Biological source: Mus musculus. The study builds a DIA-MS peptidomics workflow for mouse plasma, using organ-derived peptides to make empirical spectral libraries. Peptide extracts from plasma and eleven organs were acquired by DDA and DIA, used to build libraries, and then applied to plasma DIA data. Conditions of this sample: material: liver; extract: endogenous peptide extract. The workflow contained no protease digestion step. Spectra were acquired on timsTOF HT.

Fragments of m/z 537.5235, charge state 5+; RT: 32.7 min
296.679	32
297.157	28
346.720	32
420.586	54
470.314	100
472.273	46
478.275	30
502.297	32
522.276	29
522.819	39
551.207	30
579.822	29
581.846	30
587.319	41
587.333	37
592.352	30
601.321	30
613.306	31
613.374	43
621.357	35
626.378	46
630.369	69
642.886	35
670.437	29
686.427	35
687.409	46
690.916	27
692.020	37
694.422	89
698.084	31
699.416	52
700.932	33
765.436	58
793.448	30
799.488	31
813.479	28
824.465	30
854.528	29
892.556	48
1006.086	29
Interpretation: RYVDRQKLNLLETKLQLVQGIR (uncertain)
Annotation: 587.333 b9 2+; 642.886 y11 2+; 690.916 y12-NH3 2+; 699.416 y12 2+; 813.479 y7